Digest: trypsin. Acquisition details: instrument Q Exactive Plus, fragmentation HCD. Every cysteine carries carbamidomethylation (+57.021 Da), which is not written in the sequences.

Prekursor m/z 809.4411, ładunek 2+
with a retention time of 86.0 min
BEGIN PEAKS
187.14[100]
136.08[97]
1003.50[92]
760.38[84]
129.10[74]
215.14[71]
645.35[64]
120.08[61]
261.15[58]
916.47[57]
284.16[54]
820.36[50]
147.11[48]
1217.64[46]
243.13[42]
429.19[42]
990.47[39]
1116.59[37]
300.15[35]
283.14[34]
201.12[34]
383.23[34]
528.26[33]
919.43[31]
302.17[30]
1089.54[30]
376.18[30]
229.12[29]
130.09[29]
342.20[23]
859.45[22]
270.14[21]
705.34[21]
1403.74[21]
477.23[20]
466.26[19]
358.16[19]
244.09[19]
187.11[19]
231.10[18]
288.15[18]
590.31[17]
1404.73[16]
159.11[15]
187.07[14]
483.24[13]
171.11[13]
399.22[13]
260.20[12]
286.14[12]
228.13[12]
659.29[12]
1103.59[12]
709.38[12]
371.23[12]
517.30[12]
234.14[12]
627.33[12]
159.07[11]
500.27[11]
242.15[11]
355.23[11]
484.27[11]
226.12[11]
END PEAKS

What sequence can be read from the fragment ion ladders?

The precursor is at m/z 809.4411, its charge is 2+, and its neutral mass is 1616.868 Da.

y ladder, read from the C-terminal end, beginning with water plus a proton (19.018):
y1 147.11: +128.09 = K
y2 260.20: +113.09 = L/I
y4 517.30: +257.10 = maybe A + W, or C(+57.02) + P, or E + Q; order not shown
y ion 645.35: +128.05 = maybe Q, or A + G; order not shown
y ion 760.38: +115.03 = D
y ion 859.45: +99.07 = V
y ion 916.47: +57.02 = G
y ion 1003.50: +87.03 = S
y ion 1116.59: +113.09 = L/I
y ion 1217.64: +101.05 = T
y ion 1403.74: +186.10 = maybe S + V; order not shown
From the last y ion to the whole peptide (MH+): 214.13 = maybe L/I + T; order not shown

b ladder (N-terminus first), start = proton (1.007):
b2 215.14: +214.13 = maybe L/I + T; order not shown
b3 302.17: +87.03 = S

b 302.17 plus y 1217.64 differs from the neutral mass plus two protons by 99.07 = V

Together the steps give (214.13 Da)SVTLSGVD(128.05 Da)(257.10 Da)LK, with each open stretch written as its mass. I and L are not distinguished.

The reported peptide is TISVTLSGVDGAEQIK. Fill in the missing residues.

214.13: TI, 214.132 by calculation
128.05: GA, 128.059 by calculation
257.10: EQ, 257.101 by calculation
The peptide's calculated mass is 1616.862 Da.

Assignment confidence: 99%
Peak labels: 147.11 = y1 | 260.20 = y2 | 517.30 = y4 | 645.35 = y6 | 760.38 = y7 | 859.45 = y8 | 916.47 = y9 | 1003.50 = y10 | 1116.59 = y11 | 1217.64 = y12 | 1403.74 = y14 | 215.14 = b2 | 302.17 = b3 | 129.10 = y1-H2O | 130.09 = y1-NH3 | 371.23 = y3-NH3 | 500.27 = y4-NH3 | 284.16 = b3-H2O | 383.23 = b4-H2O | 484.27 = b5-H2O | 187.14 = a2 | 159.11 = SV-CO internal | 187.11 = SV internal | 201.12 = IS internal | 242.15 = QI internal | 244.09 = DGA internal | 270.14 = SVT-H2O internal | 288.15 = SVT internal